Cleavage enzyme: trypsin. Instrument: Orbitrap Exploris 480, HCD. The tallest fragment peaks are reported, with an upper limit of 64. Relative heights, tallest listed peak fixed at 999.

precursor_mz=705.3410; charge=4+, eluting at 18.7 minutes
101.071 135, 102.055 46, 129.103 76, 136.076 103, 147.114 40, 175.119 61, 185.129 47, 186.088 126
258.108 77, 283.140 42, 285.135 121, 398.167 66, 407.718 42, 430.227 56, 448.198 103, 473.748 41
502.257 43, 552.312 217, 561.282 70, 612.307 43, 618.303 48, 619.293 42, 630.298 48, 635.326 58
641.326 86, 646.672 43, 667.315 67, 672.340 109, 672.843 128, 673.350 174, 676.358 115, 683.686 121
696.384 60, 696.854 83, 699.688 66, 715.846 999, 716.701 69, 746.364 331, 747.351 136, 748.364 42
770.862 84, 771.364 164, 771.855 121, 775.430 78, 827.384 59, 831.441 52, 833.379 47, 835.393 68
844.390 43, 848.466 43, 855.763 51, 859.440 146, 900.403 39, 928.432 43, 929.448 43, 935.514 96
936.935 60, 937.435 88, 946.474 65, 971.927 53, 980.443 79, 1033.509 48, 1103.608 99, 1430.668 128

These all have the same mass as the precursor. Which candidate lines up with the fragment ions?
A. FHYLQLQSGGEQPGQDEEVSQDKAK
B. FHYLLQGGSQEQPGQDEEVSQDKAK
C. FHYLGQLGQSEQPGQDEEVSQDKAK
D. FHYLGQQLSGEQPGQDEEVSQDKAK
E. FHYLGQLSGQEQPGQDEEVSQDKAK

FHYLGQLSGQEQPGQDEEVSQDKAK (E).

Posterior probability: 99%
What each peak is:
y1 147.114
y6 676.358
y7 775.430
y9 1033.509
y12^2+ 667.315
y13 1430.668
y13^2+ 715.846
y15^2+ 844.390
y17^2+ 936.935
y18^2+ 980.443
b2 285.135
b3 448.198
b4 561.282
b5 618.303
b6 746.364
b7 859.440
b7^2+ 430.227
b8 946.474
b8^2+ 473.748
b9^2+ 502.257
y1-H2O 129.103
y11-NH3^2+ 630.298
y14-H2O^2+ 770.862
y14-NH3^2+ 771.364
y15-H2O^2+ 835.393
y17-NH3^2+ 928.432
y18-NH3^2+ 971.927
b8-NH3 929.448
b15-NH3^2+ 827.384
int(GQ) 186.088
int(QE) 258.108
int(QPG) 283.140
int(PGQD) 398.167
immonium Q 101.071
immonium E 102.055
immonium Y 136.076
y17^2+ iso1 937.435